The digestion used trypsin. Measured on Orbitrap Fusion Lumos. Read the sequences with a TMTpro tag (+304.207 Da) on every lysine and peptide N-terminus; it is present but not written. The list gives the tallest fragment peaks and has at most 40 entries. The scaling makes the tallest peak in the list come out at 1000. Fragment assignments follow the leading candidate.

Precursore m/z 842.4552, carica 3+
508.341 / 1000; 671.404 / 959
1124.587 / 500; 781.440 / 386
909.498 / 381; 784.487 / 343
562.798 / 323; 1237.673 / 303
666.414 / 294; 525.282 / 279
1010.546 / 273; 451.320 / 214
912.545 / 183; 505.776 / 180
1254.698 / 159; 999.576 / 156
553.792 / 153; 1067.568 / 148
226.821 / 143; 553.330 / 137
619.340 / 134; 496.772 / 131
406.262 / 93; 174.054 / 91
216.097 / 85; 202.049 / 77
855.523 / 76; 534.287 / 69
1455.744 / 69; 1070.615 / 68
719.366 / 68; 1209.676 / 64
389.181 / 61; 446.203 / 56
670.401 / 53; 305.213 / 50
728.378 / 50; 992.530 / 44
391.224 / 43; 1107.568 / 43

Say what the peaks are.
451.320 (y1 +K); 508.341 (y2 +G); 671.404 (y3 +Y); 784.487 (y4 +L); 855.523 (y5 +A); 912.545 (y6 +G); 999.576 (y7 +S); 1070.615 (y8 +A); 406.262 (b1 +T); 553.330 (b2 +F); 666.414 (b3 +L); 781.440 (b4 +D); 909.498 (b5 +Q); 1010.546 (b6 +T); 1067.568 (b7 +G); 1124.587 (b8 +G); 1237.673 (b9 +L); 1455.744 (b10 +W[+31.9898]); 992.530 (b6-H2O); 1107.568 (b8-NH3); 1209.676 (a9); 216.097 (TGG internal); 389.181 (GLW[+31.9898] internal); 446.203 (GGLW[+31.9898] internal); 305.213 (cleaved tag)

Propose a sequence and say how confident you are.
TFLDQTGGLW[+31.9898]ASGALYGK [strong]

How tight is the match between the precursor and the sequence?
Calculated m/z: 842.4559; error: -0.8 ppm.

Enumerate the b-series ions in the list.
b1, b2, b3, b4, b5, b6, b7, b8, b9 and b10.